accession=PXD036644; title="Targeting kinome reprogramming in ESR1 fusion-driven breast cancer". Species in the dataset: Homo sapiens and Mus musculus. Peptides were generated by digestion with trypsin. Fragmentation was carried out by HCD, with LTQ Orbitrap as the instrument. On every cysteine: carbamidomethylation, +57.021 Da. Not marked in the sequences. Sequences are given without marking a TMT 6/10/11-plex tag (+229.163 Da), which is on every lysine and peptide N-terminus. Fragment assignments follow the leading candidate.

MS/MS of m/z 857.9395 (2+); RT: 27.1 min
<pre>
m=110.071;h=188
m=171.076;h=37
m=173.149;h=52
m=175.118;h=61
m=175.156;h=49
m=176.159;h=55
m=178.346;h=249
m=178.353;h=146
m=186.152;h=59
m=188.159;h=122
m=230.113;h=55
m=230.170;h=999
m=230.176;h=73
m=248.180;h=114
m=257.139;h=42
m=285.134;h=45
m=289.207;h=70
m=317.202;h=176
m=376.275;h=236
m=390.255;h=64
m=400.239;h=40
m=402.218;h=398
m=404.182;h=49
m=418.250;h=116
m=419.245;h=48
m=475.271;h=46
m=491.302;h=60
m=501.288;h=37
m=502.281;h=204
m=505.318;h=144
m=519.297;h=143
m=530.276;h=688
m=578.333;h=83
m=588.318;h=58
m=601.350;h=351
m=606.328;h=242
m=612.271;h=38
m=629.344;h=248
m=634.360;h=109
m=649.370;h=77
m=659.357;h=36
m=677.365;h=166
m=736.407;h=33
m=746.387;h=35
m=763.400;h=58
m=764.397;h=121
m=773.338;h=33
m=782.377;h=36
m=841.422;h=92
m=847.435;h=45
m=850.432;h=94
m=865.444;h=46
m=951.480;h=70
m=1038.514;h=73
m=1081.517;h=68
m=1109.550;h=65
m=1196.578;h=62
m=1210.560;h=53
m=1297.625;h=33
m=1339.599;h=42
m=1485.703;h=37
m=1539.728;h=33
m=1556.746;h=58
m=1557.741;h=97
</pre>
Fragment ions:
y(1) +K	376.28
y(2) +E	505.32
y(3) +E	634.36
y(4) +E	763.40
y(5) +S	850.43
y(6) +T	951.48
y(7) +S	1038.51
y(8) +A	1109.55
y(9) +S	1196.58
y(10) +T	1297.63
b(1) +S	317.20
b(2) +T	418.25
b(3) +T	519.30
b(4) +S	606.33
b(5) +A	677.37
b(6) +S	764.40
b(7) +T	865.44
b(9) +SE	1081.52
b(10) +E	1210.56
b(11) +E	1339.60
b(2)-H2O	400.24
b(3)-H2O	501.29
b(4)-H2O	588.32
b(5)-H2O	659.36
b(6)-H2O	746.39
b(7)-H2O	847.44
a(1)	289.21
a(2)	390.26
a(3)	491.30
a(4)	578.33
a(5)	649.37
a(6)	736.41
tag ion	230.17
Proposed peptide: STTSASTSEEEK
How sure: confident, 99%
Other candidates: none close
Modified residues: only the fixed ones
Chemical formula: C64[13C]8H121N15[15N]2O30
Calculated mass: 1713.8674 Da
Mass error: -1.7 ppm
Intensity explained: 50%
Taxon: Homo sapiens
Neutral mass: 1713.864 Da